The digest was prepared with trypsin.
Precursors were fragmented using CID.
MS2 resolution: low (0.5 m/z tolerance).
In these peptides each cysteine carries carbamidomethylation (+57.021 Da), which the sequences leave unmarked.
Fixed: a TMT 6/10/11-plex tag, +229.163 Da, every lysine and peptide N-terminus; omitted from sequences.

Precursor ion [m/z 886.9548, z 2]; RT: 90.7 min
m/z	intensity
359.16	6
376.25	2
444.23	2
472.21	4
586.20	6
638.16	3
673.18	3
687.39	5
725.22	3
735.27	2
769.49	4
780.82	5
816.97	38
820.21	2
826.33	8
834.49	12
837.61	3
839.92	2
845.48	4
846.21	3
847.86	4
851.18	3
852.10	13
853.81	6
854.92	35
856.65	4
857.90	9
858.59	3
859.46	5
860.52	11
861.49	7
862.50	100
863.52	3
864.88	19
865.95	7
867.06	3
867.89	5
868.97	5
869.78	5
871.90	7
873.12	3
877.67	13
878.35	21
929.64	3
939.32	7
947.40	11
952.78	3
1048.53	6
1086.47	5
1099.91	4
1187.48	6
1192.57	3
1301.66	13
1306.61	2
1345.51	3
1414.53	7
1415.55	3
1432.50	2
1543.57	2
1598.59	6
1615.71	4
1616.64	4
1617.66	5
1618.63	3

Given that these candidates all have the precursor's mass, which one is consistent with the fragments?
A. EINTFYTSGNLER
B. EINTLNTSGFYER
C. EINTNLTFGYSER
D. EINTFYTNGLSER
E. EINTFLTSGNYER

Result: E, EINTFLTSGNYER. The b and y ion matches total 11 for A, 11 for B, 10 for C, 11 for D and 18 for E.

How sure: firm
What each peak is: 638.16 is y_5; 725.22 is y_6 +S; 826.33 is y_7 +T; 939.32 is y_8 +L; 1086.47 is y_9 +F; 1187.48 is y_10 +T; 1301.66 is y_11 +N; 1414.53 is y_12 +I; 359.16 is b_1 +E; 472.21 is b_2 +I; 586.20 is b_3 +N; 687.39 is b_4 +T; 834.49 is b_5 +F; 947.40 is b_6 +L; 1048.53 is b_7 +T; 1192.57 is b_9 +SG; 1306.61 is b_10 +N; 1598.59 is b_12 +YE; 444.23 is a_2; 877.67 is prec-H2O^2; 1415.55 is y_12 iso1